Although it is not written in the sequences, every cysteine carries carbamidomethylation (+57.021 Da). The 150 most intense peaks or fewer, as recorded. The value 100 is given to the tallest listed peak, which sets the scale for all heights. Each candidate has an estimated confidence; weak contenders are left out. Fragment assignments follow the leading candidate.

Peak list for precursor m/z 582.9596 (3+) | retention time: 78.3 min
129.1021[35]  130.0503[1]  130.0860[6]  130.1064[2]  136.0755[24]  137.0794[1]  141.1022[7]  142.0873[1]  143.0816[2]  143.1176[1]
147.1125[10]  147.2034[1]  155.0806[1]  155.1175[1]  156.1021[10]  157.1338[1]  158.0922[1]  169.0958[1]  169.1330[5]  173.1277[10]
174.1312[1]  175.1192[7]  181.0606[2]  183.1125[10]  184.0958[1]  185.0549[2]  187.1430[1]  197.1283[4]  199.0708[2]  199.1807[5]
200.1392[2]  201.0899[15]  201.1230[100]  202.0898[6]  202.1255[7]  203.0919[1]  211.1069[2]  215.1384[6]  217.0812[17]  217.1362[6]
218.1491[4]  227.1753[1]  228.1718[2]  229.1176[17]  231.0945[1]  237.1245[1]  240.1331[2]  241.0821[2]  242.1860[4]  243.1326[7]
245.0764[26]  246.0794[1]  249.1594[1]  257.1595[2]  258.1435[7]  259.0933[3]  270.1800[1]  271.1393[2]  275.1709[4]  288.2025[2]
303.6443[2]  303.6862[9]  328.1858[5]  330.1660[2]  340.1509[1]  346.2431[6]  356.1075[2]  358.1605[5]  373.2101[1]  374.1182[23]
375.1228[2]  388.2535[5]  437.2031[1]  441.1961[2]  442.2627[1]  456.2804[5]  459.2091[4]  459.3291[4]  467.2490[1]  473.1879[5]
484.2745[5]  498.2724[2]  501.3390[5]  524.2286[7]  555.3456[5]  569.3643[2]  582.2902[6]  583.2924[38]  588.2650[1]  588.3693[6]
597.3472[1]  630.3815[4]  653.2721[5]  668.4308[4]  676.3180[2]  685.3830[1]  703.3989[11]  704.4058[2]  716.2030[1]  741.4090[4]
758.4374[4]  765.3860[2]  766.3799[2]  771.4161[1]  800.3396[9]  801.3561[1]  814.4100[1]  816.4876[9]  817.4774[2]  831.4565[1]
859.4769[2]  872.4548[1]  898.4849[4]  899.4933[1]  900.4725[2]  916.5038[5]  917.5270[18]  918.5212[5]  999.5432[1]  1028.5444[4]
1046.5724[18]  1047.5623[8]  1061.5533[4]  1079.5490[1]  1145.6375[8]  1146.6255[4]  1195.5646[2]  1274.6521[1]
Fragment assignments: 129.10 (y1-H2O); 130.09 (y1-NH3); 130.11 (y1-H2O 13C); 147.11 (y1); 200.14 (y2-H2O); 201.12 (a2); 202.13 (a2 13C); 211.11 (b2-H2O); 218.15 (y2); 229.12 (b2); 330.17 (int VET); 340.15 (int IDE-H2O); 346.24 (y3); 356.11 (int DEE-H2O); 358.16 (int IDE); 374.12 (int DEE); 375.12 (int DEE 13C); 442.26 (int ELKA); 459.21 (int EVET); 459.33 (y4); 473.19 (b4); 588.37 (y5); 685.38 (y6-H2O); 703.40 (y6); 704.41 (y6 13C); 816.49 (y7); 917.53 (y8); 1046.57 (y9); 1145.64 (y10)
Peptide call: DIDEEVETLDELKAK (prob. 0.98)
Calculated mass: 1745.8571 Da
Precursor mass error: -0.1 ppm
Share of listed intensity explained: 43%
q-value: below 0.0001
Protein's organism: Streptococcus mutans
Precursor neutral mass: 1745.857 Da
Probable co-eluting peptide: VKLDVIYGTQELLQK (3+), giving 228.17 (b2); 275.17 (y2); 388.25 (y3); 456.28 (b4); 501.34 (y4); 555.35 (b5); 630.38 (y5); 668.43 (b6); 758.44 (y6); 916.50 (y8)

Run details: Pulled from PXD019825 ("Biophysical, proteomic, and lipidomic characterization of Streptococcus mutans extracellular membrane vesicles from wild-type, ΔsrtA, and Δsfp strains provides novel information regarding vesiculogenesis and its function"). The biological material was derived from Streptococcus mutans serotype C. Conditions of this sample: material: cytoplasmic membrane; medium: Terleckyj defined medium; genotype: wild type. Proteins were digested with trypsin. The instrument was Q Exactive HF.